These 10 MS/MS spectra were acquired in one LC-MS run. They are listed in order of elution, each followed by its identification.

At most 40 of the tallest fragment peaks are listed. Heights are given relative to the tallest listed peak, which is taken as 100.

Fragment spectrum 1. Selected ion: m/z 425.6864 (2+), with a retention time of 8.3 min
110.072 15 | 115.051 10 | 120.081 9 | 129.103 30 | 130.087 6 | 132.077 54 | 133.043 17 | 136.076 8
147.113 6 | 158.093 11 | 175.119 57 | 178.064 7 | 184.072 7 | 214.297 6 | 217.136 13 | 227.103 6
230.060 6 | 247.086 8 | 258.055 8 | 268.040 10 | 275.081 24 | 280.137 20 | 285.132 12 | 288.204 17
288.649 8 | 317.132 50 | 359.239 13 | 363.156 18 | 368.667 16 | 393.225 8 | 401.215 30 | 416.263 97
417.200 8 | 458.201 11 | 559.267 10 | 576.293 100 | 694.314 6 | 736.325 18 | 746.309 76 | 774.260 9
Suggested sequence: NC(cam)C(cam)GALR
Estimated probability: 0.99
Modified residues: carbamidomethylation on C2 and carbamidomethylation on C3 | Bonds covered: 6 of 6 | Precursor neutral mass: 849.358 Da
Annotation: immonium C(cam) 133.043, y1-NH3 158.093, y1 175.119, a2 247.086, b2-NH3 258.055, b2 275.081, y5-NH3^2 280.137, y2 288.204, y5^2 288.649, y3 359.239, y6^2 368.667, y4 416.263, y5-NH3 559.267, y5 576.293, y6 736.325

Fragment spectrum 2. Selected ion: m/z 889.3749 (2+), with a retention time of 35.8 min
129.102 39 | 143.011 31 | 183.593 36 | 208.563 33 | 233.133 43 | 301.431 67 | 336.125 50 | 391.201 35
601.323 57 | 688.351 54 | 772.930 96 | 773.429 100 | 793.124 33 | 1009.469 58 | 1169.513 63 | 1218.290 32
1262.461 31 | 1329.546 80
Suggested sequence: TSM(ox)IC(cam)C(cam)GYTSPDELK
Estimated probability: 0.90
Modified residues: oxidation on M3, carbamidomethylation on C5 and carbamidomethylation on C6 | Bonds covered: 6 of 14 | Precursor neutral mass: 1776.735 Da
Annotation: y1-H2O 129.102, b3 336.125, y5 601.323, y6 688.351, y9 1009.469, y10 1169.513, y11 1329.546

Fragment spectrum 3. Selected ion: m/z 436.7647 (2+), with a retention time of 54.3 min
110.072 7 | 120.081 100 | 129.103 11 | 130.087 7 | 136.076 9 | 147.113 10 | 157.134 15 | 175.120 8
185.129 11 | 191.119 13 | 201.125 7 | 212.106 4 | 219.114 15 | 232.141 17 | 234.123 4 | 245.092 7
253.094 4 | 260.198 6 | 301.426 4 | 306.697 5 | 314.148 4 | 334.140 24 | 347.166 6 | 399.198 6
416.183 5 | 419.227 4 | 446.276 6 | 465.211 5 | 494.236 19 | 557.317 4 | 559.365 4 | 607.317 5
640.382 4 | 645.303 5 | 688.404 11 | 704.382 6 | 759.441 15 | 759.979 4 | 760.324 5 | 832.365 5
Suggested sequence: LAEIWLK
Estimated probability: 0.99
Modified residues: none | Bonds covered: 6 of 6 | Precursor neutral mass: 871.515 Da
Annotation: y1-H2O 129.103, y1-NH3 130.087, y1 147.113, a2 157.134, b2 185.129, y2 260.198, y3 446.276, y4 559.365, y5 688.404, y6 759.441

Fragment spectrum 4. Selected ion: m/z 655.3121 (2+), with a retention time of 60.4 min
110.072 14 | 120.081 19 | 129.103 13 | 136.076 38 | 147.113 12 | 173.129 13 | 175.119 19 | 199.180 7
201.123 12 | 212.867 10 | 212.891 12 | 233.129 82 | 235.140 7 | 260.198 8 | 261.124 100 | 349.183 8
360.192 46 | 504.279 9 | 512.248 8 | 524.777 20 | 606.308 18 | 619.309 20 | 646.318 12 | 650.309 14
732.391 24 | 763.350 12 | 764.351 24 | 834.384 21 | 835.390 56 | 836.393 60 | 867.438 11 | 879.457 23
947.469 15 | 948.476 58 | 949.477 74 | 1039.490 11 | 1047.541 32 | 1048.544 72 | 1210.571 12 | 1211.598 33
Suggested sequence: VGNC(cam)FLDTLDR
Estimated probability: 0.99
Modified residues: carbamidomethylation on C4 | Bonds covered: 6 of 10 | Precursor neutral mass: 1308.610 Da
Annotation: immonium F 120.081, a2 129.103, y1 175.119, y4 504.279, y5 619.309, y6 732.391, y7 879.457, y8 1039.490

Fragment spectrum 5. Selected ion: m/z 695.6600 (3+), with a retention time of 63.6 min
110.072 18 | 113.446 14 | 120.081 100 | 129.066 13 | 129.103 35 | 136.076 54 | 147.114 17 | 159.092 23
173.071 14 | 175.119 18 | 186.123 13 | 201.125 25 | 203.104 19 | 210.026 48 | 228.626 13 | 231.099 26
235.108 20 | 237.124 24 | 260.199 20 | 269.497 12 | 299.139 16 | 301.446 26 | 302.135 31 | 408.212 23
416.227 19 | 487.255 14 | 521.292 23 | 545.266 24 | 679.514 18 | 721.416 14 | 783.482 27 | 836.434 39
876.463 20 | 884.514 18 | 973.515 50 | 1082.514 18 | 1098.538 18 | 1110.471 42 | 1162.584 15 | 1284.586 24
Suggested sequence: TEALSNNAGEDFDTVLSSSK
Estimated probability: 0.90
Modified residues: none | Bonds covered: 9 of 19 | Precursor neutral mass: 2083.958 Da
Annotation: immonium F 120.081, y1-H2O 129.103, y1 147.114, a2 203.104, b2 231.099, b3 302.135, y4 408.212, y5 521.292, y7 721.416, y8 836.434, y10 1098.538, y12 1284.586

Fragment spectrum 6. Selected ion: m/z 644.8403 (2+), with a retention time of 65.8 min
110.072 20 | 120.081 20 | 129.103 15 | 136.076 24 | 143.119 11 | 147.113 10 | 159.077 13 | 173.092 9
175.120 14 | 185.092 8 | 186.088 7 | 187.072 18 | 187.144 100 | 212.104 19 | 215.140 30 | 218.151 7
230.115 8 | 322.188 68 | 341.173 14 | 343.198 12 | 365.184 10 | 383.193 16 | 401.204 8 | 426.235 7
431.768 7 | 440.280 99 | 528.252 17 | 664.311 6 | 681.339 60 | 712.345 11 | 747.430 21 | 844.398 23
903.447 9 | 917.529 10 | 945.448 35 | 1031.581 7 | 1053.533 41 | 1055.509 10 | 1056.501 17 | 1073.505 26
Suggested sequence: DAANGITSLLDAK
Estimated probability: 0.99
Modified residues: none | Bonds covered: 6 of 12 | Precursor neutral mass: 1287.666 Da
Annotation: y1-H2O 129.103, y1 147.113, a2 159.077, b2 187.072, y2 218.151, a3 230.115, y7 747.430, y9 917.529, y10 1031.581, b11-H2O 1053.533

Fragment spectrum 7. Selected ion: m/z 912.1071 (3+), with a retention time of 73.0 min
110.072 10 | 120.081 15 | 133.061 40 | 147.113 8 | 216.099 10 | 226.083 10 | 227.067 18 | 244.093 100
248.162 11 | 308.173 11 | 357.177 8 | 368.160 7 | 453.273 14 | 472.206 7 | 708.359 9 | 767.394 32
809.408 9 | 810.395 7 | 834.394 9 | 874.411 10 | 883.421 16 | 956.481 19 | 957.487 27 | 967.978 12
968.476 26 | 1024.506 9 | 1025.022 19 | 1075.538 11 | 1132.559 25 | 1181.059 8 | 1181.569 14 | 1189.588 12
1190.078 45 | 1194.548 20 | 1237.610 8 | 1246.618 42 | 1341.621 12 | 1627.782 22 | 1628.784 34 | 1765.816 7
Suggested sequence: DQLDNTIGIHPTC(cam)AEIFTTMEVTK
Estimated probability: 0.99
Modified residues: carbamidomethylation on C13 | Bonds covered: 12 of 23 | Precursor neutral mass: 2733.299 Da
Annotation: immonium H 110.072, immonium F 120.081, y1 147.113, a2 216.099, b2-H2O 226.083, b2-NH3 227.067, b2 244.093, y2 248.162, internal GIH 308.173, b3 357.177, b4 472.206, y6 708.359, y7 809.408, y15-NH3^2 874.411, y8 956.481, y17^2 967.978, y17^2 iso1 968.476, y18^2 1024.506, y21-NH3^2 1181.059, y10-NH3 1181.569, y21^2 1189.588, b21^2 1194.548, y22-NH3^2 1237.610, y14 1627.782, y14 iso1 1628.784

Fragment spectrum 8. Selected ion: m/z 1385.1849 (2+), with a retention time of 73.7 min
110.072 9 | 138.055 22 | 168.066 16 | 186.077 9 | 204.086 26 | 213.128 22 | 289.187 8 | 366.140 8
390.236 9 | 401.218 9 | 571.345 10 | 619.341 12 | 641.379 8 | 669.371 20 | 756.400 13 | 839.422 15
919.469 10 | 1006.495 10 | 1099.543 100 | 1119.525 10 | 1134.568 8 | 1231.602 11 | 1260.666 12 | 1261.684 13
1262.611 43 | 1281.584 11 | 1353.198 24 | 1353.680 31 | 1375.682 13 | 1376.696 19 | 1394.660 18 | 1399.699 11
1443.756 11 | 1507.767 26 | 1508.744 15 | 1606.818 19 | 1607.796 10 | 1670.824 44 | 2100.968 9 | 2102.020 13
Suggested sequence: AFLSIHSYSQM(ox)LLYPYGYTQTAAK
Estimated probability: 0.99
Modified residues: oxidation on M11 | Bonds covered: 14 of 23 | Precursor neutral mass: 2768.355 Da
Annotation: immonium H 110.072, y3 289.187, y4 390.236, b4-H2O 401.218, y6 619.341, a6 641.379, b6 669.371, b7 756.400, y8 839.422, b8 919.469, b9 1006.495, y10 1099.543, y19^2 1119.525, b10 1134.568, y11 1262.611, b11 1281.584, y12 1375.682, precursor-NH3^2 1376.696, b12 1394.660, b13-CH4SO 1443.756, b13 1507.767, b14-CH4SO 1606.818, b14 1670.824, y18 2100.968

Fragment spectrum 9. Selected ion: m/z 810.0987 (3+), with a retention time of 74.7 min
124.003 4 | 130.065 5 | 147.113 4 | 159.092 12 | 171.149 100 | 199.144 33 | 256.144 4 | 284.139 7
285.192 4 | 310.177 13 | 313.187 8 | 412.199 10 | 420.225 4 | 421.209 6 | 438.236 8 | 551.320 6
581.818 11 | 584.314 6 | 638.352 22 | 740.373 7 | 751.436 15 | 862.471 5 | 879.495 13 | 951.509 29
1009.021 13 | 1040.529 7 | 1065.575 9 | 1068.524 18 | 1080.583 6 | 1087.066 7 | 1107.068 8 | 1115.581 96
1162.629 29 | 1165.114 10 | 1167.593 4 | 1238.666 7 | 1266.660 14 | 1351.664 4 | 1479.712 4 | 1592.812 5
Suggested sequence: VVGGVDVRPNSWPWQISLQYK
Estimated probability: 0.99
Modified residues: none | Bonds covered: 15 of 20 | Precursor neutral mass: 2427.274 Da
Annotation: y1 147.113, immonium W 159.092, a2 171.149, b2 199.144, internal WP-CO 256.144, internal WP 284.139, a4 285.192, y2 310.177, b4 313.187, internal PWQ 412.199, y3-H2O 420.225, y3-NH3 421.209, y3 438.236, y4 551.320, y9^2 581.818, y5 638.352, y6 751.436, y15^2 951.509, y16^2 1009.021, y8 1065.575, b11 1080.583, y18^2 1087.066, y19-NH3^2 1107.068, y19^2 1115.581, y9 1162.629, y20^2 1165.114, a12 1238.666, b12 1266.660

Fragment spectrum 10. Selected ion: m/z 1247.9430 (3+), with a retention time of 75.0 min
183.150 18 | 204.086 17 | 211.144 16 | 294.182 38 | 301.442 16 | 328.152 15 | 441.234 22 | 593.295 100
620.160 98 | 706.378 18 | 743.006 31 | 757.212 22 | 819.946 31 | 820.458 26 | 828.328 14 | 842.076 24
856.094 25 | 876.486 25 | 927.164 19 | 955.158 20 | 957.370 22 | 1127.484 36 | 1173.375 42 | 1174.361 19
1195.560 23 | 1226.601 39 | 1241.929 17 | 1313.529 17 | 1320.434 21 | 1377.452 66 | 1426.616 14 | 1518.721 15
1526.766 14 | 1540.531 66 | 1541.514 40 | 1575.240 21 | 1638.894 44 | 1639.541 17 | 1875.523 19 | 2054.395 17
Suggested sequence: DGANEGFHEAVGEIM(ox)SLSAATPSHLQSLGLLPSDFK
Estimated probability: 0.90
Modified residues: oxidation on M15 | Bonds covered: 10 of 35 | Precursor neutral mass: 3740.807 Da
Annotation: y2 294.182, y5 593.295, y6 706.378, y15^2 819.946, b8 828.328, y8 876.486, b9 957.370, b11 1127.484, precursor-H2O^3 1241.929, b13 1313.529, b14 1426.616, b30^2 1518.721, y15 1638.894

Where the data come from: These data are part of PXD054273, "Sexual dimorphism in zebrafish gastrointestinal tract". The sample is from Danio rerio. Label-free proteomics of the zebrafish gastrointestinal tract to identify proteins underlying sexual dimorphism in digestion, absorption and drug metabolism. Sample conditions: material: gastrointestinal tract. Proteins were proteolysed with trypsin. Fragmentation by HCD; spectra measured on Q Exactive HF.